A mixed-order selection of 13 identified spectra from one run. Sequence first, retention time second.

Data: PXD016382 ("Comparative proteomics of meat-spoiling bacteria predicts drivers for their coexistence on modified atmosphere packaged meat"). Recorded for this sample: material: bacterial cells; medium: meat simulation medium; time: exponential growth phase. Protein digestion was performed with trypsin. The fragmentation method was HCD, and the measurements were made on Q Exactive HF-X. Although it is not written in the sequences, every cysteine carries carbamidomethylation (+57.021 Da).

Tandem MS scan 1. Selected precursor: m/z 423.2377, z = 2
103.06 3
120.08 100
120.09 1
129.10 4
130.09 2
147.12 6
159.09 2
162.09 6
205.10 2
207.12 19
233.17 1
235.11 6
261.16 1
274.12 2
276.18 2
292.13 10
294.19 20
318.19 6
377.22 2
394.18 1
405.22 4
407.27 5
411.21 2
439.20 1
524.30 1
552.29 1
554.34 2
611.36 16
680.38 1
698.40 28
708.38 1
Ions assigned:
m/z 120.08: Imm-F
m/z 129.10: y1-H2O
m/z 130.09: y1-NH3
m/z 147.12: y1
m/z 205.10: int. GF
m/z 207.12: a2
m/z 233.17: int. FI-CO
m/z 235.11: b2
m/z 261.16: int. FI
m/z 274.12: b3-H2O
m/z 276.18: y2-H2O
m/z 292.13: b3
m/z 294.19: y2
m/z 318.19: int. GFI
m/z 405.22: int. SGFI
m/z 407.27: y3
m/z 411.21: a4
m/z 439.20: b4
m/z 524.30: a5
m/z 552.29: b5
m/z 554.34: y4
m/z 611.36: y5
m/z 680.38: y6-H2O
m/z 698.40: y6
Call: FSGFIFK
Match confidence: 99%
RT (min): 53.0

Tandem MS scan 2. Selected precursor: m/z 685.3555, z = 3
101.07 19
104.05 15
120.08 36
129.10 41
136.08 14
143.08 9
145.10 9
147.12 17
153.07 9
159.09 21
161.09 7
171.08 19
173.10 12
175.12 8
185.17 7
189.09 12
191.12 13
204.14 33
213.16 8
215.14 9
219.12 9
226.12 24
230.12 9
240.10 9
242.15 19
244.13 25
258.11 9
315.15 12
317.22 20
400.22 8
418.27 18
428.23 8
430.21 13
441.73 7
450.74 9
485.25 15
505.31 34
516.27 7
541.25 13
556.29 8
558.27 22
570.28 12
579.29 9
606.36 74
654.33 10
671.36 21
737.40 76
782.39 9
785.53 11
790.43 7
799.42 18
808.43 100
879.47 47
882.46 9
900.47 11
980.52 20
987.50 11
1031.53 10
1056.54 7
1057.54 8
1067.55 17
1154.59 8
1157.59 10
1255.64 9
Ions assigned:
m/z 101.07: Imm-Q
m/z 104.05: Imm-M
m/z 129.10: y1-H2O
m/z 143.08: int. AA
m/z 145.10: int. TA-CO
m/z 147.12: y1
m/z 159.09: Imm-W
m/z 161.09: int. TS-CO
m/z 171.08: int. TS-H2O
m/z 173.10: int. TA
m/z 189.09: int. TS
m/z 204.14: y2
m/z 215.14: int. TL
m/z 226.12: b2-H2O
m/z 230.12: int. QT
m/z 242.15: int. QL
m/z 244.13: b2
m/z 315.15: int. WQ
m/z 317.22: y3
m/z 400.22: b6^2
m/z 418.27: y4
m/z 428.23: int. WQL
m/z 430.21: b3
m/z 441.73: b7-H2O^2
m/z 450.74: b7^2
m/z 485.25: b8-H2O^2
m/z 505.31: y5
m/z 541.25: b4-NH3
m/z 558.27: b4
m/z 579.29: b10-H2O^2
m/z 606.36: y6
m/z 654.33: b5-NH3
m/z 671.36: b5
m/z 737.40: y7
m/z 782.39: b6-NH3
m/z 790.43: y8-H2O
m/z 799.42: b6
m/z 808.43: y8
m/z 879.47: y9
m/z 882.46: b7-H2O
m/z 900.47: b7
m/z 980.52: y10
m/z 987.50: b8
m/z 1067.55: y11
m/z 1154.59: y12
m/z 1255.64: y13
Call: DKWQLQTSSTAAMTSTLGK
Match confidence: 99%
RT (min): 46.7

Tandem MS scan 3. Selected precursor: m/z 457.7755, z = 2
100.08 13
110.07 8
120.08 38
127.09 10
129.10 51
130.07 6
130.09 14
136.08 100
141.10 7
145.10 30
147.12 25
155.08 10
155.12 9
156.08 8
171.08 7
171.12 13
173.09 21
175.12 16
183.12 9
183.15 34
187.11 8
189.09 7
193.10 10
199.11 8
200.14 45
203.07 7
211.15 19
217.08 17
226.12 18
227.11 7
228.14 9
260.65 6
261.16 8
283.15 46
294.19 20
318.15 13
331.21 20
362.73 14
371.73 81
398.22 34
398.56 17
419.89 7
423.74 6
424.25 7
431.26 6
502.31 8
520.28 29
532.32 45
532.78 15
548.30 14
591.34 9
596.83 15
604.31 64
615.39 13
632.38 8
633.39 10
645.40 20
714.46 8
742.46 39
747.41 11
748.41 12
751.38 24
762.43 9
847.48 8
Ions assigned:
m/z 129.10: y1-H2O
m/z 130.09: y1-NH3
m/z 145.10: a2
m/z 147.12: y1
m/z 155.08: b2-H2O
m/z 173.09: b2
m/z 261.16: y2
m/z 362.73: y7-H2O^2
m/z 371.73: y7^2
m/z 431.26: y4
m/z 532.32: y5
m/z 645.40: y6
m/z 742.46: y7
Call: ATPLTGLNK
Match confidence: 99%
RT (min): 35.9

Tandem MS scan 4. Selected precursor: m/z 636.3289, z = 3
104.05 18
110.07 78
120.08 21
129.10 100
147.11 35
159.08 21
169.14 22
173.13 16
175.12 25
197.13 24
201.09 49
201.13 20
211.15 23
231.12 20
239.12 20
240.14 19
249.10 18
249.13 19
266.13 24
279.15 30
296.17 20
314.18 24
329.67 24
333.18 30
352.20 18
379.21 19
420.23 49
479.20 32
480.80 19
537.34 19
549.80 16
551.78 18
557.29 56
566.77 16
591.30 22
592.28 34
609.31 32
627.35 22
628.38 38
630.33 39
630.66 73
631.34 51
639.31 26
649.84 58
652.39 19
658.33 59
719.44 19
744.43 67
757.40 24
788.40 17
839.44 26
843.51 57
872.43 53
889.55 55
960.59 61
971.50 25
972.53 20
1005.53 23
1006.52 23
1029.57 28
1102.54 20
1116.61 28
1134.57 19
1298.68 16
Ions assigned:
m/z 104.05: Imm-M
m/z 110.07: Imm-H
m/z 159.08: int. TG
m/z 169.14: int. PV-CO
m/z 173.13: int. VT-CO
m/z 175.12: y1
m/z 197.13: int. PV
m/z 201.13: int. VT
m/z 211.15: int. LP
m/z 231.12: int. VM
m/z 239.12: int. TH
m/z 279.15: y5^2
m/z 314.18: int. VDV
m/z 329.67: y6^2
m/z 352.20: int. THL
m/z 379.21: y7^2
m/z 420.23: y4
m/z 479.20: b4-NH3
m/z 551.78: y10^2
m/z 557.29: y5
m/z 591.30: b5-H2O
m/z 592.28: b5-NH3
m/z 609.31: b5
m/z 630.33: parent-H2O^3
m/z 630.66: parent-NH3^3
m/z 649.84: y12^2
m/z 658.33: y6
m/z 757.40: y7
m/z 788.40: b7-NH3
m/z 872.43: y8
m/z 971.50: y9
m/z 1102.54: y10
m/z 1298.68: y12
Call: QETHLPVMVDVTHSTGR
Match confidence: 99%
RT (min): 42.2

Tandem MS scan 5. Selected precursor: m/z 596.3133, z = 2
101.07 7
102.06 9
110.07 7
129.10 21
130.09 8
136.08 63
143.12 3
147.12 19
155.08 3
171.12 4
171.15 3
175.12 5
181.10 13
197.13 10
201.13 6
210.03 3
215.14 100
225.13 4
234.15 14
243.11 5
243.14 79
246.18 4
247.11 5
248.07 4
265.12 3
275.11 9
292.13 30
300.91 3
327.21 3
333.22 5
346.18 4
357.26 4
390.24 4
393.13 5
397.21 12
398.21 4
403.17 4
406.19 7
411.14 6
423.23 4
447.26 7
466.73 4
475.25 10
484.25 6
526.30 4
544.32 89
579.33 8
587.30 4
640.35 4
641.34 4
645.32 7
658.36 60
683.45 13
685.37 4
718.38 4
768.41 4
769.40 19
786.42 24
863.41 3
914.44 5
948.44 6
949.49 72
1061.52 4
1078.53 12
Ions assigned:
m/z 101.07: Imm-Q
m/z 102.06: Imm-E
m/z 129.10: y1-H2O
m/z 130.09: y1-NH3
m/z 136.08: Imm-Y
m/z 147.12: y1
m/z 155.08: int. PG
m/z 215.14: a2
m/z 225.13: b2-H2O
m/z 243.11: int. QN
m/z 243.14: b2
m/z 246.18: y2
m/z 292.13: int. YQ
m/z 333.22: y3
m/z 390.24: y4
m/z 398.21: int. PGGSV
m/z 447.26: y5
m/z 466.73: y9-NH3^2
m/z 475.25: y9^2
m/z 526.30: y6-H2O
m/z 544.32: y6
m/z 640.35: y7-H2O
m/z 641.34: y7-NH3
m/z 658.36: y7
m/z 768.41: y8-H2O
m/z 769.40: y8-NH3
m/z 786.42: y8
m/z 949.49: y9
m/z 1078.53: y10
Call: LEYQNPGGSVK
Match confidence: 99%
RT (min): 32.0

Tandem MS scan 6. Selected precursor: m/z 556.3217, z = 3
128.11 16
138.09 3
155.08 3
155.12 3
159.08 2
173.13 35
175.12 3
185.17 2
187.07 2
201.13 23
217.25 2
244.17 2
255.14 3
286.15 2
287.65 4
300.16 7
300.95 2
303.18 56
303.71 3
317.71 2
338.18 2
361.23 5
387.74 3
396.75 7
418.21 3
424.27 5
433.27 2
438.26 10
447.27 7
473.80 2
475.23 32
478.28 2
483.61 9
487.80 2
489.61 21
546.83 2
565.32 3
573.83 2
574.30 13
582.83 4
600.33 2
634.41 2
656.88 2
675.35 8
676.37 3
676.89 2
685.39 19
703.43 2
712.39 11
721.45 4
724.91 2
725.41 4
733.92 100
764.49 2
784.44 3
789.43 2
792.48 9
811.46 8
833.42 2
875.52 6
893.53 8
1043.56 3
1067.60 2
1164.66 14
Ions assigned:
m/z 155.08: int. PG
m/z 159.08: int. SA
m/z 173.13: a2
m/z 175.12: y1
m/z 201.13: b2
m/z 286.15: y2-NH3
m/z 287.65: y5^2
m/z 303.18: y2
m/z 338.18: y6^2
m/z 361.23: b7^2
m/z 418.21: y3
m/z 424.27: int. PGIR
m/z 475.23: y4
m/z 487.80: b10-H2O^2
m/z 489.61: y14^3
m/z 574.30: y5
m/z 600.33: y11^2
m/z 634.41: int. PGIRPL
m/z 656.88: y12^2
m/z 675.35: y6
m/z 685.39: y13^2
m/z 703.43: b7-H2O
m/z 721.45: b7
m/z 724.91: y14-H2O^2
m/z 725.41: y14-NH3^2
m/z 733.92: y14^2
m/z 784.44: y15^2
m/z 833.42: y8
m/z 1043.56: y10
Call: VTPGIRPLSATVGDQR
Match confidence: 99%
RT (min): 40.2

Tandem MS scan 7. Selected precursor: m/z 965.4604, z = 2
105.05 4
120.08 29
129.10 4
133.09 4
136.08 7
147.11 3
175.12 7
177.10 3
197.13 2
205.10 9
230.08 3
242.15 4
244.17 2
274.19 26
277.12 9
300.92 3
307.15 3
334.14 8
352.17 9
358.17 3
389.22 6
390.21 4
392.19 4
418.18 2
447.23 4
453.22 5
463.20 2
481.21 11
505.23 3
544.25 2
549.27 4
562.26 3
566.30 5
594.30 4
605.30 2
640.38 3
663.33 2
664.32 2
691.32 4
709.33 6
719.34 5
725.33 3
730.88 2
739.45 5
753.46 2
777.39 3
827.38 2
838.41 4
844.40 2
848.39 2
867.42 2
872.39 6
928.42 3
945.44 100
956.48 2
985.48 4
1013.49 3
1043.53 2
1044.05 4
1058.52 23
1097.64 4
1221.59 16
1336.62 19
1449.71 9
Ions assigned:
m/z 120.08: Imm-F
m/z 136.08: Imm-Y
m/z 175.12: y1
m/z 177.10: a2
m/z 205.10: b2
m/z 274.19: y2
m/z 277.12: int. FE
m/z 334.14: int. GFE
m/z 352.17: b3
m/z 358.17: int. ELD
m/z 389.22: y3
m/z 390.21: int. FEL
m/z 392.19: int. LDY
m/z 447.23: int. GFEL
m/z 453.22: a4
m/z 463.20: b4-H2O
m/z 481.21: b4
m/z 505.23: int. FELD
m/z 566.30: a5
m/z 594.30: b5
m/z 605.30: y5
m/z 691.32: b6-H2O
m/z 709.33: b6
m/z 719.34: y6
m/z 844.40: a7
m/z 848.39: y7
m/z 872.39: b7
m/z 945.44: y8
m/z 985.48: b8
m/z 1058.52: y9
m/z 1221.59: y10
m/z 1336.62: y11
m/z 1449.71: y12
Call: FGFELDYLPENTDDVR
Match confidence: 99%
RT (min): 58.7

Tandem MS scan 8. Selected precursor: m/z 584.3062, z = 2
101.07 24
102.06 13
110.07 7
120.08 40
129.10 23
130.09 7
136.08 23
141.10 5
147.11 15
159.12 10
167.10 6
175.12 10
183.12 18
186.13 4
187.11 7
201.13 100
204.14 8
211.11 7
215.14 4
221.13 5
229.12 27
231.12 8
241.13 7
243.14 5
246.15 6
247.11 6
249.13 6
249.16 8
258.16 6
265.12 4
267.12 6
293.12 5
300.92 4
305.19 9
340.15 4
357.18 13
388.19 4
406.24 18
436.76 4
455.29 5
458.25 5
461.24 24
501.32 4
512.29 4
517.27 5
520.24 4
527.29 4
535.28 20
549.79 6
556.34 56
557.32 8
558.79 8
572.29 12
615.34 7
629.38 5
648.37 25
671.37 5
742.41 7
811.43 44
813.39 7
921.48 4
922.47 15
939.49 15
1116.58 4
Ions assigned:
m/z 101.07: Imm-Q
m/z 102.06: Imm-E
m/z 129.10: y1-H2O
m/z 130.09: y1-NH3
m/z 136.08: Imm-Y
m/z 147.11: y1
m/z 186.13: y2-H2O
m/z 187.11: y2-NH3
m/z 201.13: a2
m/z 204.14: y2
m/z 211.11: b2-H2O
m/z 215.14: int. LE-CO
m/z 229.12: b2
m/z 243.14: int. LE
m/z 305.19: y3
m/z 340.15: b3-NH3
m/z 357.18: b3
m/z 406.24: y4
m/z 461.24: y8-H2O^2
m/z 517.27: y5-H2O
m/z 520.24: b4
m/z 535.28: y5
m/z 648.37: y6
m/z 811.43: y7
m/z 921.48: y8-H2O
m/z 922.47: y8-NH3
m/z 939.49: y8
Call: DLQYLETTGK
Match confidence: 99%
RT (min): 42.1

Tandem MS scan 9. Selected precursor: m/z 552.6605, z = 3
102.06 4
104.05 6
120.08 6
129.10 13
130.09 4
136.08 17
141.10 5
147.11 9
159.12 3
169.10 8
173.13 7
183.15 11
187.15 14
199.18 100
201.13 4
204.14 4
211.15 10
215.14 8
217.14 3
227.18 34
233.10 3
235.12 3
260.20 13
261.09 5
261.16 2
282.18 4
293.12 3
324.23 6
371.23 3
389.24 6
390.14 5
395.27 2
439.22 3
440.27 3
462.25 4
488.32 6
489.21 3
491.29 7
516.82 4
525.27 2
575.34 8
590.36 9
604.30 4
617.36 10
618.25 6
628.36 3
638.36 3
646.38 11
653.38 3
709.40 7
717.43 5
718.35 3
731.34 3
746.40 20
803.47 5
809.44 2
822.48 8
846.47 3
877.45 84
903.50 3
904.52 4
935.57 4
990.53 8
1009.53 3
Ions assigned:
m/z 120.08: Imm-F
m/z 129.10: y1-H2O
m/z 130.09: y1-NH3
m/z 136.08: Imm-Y
m/z 147.11: y1
m/z 159.12: y3^2
m/z 204.14: y2
m/z 491.29: y5
m/z 590.36: y6
m/z 653.38: b5
m/z 803.47: y9
m/z 904.52: y10
Call: TKYIFVTGGVVSSIGK
Match confidence: 99%
RT (min): 49.5

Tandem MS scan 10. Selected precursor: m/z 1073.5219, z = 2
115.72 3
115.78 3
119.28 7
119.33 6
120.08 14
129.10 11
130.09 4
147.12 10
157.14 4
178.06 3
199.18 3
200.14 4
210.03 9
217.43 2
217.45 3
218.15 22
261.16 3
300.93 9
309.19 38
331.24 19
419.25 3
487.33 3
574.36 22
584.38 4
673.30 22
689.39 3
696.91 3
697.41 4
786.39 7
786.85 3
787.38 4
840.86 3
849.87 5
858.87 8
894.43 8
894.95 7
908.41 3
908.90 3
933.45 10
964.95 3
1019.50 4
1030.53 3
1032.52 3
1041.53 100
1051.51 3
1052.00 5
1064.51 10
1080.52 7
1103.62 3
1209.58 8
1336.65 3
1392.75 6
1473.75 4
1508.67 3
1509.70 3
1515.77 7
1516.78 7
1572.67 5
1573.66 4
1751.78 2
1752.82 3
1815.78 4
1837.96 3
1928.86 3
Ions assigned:
m/z 120.08: Imm-F
m/z 129.10: y1-H2O
m/z 130.09: y1-NH3
m/z 147.12: y1
m/z 200.14: y2-H2O
m/z 218.15: y2
m/z 331.24: y3
m/z 487.33: y5
m/z 574.36: y6
m/z 673.30: b6
m/z 689.39: y7
m/z 786.39: b7
m/z 786.85: b13^2
m/z 849.87: b15-H2O^2
m/z 858.87: b15^2
m/z 908.41: b16^2
m/z 933.45: b8
m/z 964.95: b17^2
m/z 1041.53: parent-CH4SO^2
m/z 1064.51: parent-H2O^2
m/z 1080.52: b9
m/z 1209.58: b10
m/z 1473.75: y13
m/z 1572.67: b13
Call: TREGNDLFFEM(+15.99)TDSGVIAK
Match confidence: 99%
RT (min): 48.2

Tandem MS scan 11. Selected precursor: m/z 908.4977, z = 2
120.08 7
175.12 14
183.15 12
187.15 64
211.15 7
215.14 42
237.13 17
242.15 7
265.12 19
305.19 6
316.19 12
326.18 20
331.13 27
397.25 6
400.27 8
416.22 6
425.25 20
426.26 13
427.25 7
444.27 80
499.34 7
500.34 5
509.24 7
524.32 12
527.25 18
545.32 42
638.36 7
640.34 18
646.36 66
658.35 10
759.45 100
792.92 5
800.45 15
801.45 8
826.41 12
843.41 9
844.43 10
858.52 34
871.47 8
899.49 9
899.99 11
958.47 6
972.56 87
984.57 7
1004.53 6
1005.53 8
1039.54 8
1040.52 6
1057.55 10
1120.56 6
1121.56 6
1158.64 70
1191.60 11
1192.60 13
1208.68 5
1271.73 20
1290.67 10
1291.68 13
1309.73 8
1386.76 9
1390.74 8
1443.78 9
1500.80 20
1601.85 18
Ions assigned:
m/z 175.12: y1
m/z 187.15: a2
m/z 215.14: b2
m/z 316.19: b3
m/z 331.13: int. TGGD
m/z 444.27: y4
m/z 527.25: b6-H2O
m/z 640.34: b7-H2O
m/z 646.36: y6
m/z 658.35: b7
m/z 759.45: y7
m/z 792.92: y15-NH3^2
m/z 844.43: b8
m/z 858.52: y8
m/z 899.49: parent-H2O^2
m/z 899.99: parent-NH3^2
m/z 958.47: b9
m/z 972.56: y9
m/z 1039.54: b10-H2O
m/z 1040.52: b10-NH3
m/z 1057.55: b10
m/z 1158.64: y10
m/z 1271.73: y11
m/z 1386.76: y12
m/z 1443.78: y13
m/z 1500.80: y14
m/z 1601.85: y15
Call: TLTGGDLWNVLTTPTAR
Match confidence: 99%
RT (min): 60.5

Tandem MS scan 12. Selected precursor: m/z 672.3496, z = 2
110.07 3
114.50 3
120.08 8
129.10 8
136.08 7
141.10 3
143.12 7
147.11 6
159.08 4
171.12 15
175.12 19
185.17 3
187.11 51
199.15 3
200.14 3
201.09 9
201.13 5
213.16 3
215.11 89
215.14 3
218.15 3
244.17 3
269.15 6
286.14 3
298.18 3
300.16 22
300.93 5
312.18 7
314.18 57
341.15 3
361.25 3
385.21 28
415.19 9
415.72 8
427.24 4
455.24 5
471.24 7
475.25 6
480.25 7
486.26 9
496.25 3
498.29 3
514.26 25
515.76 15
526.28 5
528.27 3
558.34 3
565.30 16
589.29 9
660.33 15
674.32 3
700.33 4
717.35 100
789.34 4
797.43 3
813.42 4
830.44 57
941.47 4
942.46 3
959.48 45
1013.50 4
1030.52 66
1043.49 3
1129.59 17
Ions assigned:
m/z 110.07: Imm-H
m/z 136.08: Imm-Y
m/z 143.12: int. VA-CO
m/z 171.12: int. VA
m/z 175.12: y1
m/z 187.11: a2
m/z 199.15: int. VV
m/z 201.09: int. AE
m/z 215.11: b2
m/z 300.16: int. VAE
m/z 312.18: y2
m/z 314.18: b3
m/z 385.21: b4
m/z 415.72: y7^2
m/z 471.24: y8-H2O^2
m/z 475.25: y3
m/z 480.25: y8^2
m/z 486.26: a5
m/z 496.25: b5-H2O
m/z 514.26: b5
m/z 515.76: y9^2
m/z 565.30: y10^2
m/z 589.29: y4
m/z 660.33: y5
m/z 700.33: y6-NH3
m/z 717.35: y6
m/z 830.44: y7
m/z 941.47: y8-H2O
m/z 942.46: y8-NH3
m/z 959.48: y8
m/z 1013.50: y9-NH3
m/z 1030.52: y9
m/z 1129.59: y10
Call: DVVAEIGANYHR
Match confidence: 99%
RT (min): 41.8

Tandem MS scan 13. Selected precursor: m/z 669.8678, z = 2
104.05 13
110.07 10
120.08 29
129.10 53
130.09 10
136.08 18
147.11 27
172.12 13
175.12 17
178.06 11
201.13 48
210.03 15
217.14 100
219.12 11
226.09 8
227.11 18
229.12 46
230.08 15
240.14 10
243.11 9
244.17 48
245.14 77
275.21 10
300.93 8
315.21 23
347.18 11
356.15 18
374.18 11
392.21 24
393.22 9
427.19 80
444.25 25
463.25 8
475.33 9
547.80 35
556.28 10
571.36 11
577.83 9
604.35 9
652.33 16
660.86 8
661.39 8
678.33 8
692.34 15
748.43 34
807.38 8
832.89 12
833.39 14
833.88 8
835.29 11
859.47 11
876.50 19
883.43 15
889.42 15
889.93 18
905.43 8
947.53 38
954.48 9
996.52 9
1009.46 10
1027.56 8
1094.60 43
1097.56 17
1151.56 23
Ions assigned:
m/z 104.05: Imm-M
m/z 120.08: Imm-F
m/z 129.10: y1-H2O
m/z 130.09: y1-NH3
m/z 147.11: y1
m/z 217.14: a2
m/z 245.14: b2
m/z 275.21: y2
m/z 347.18: int. FAQ
m/z 392.21: b3
m/z 444.25: int. DTVK
m/z 463.25: b4
m/z 475.33: y4
m/z 547.80: y10^2
m/z 604.35: y11^2
m/z 660.86: parent-H2O^2
m/z 678.33: b6
m/z 748.43: y7
m/z 859.47: y8-NH3
m/z 876.50: y8
m/z 947.53: y9
m/z 1094.60: y10
Call: MLFAQSADTVKK
Match confidence: 99%
RT (min): 37.6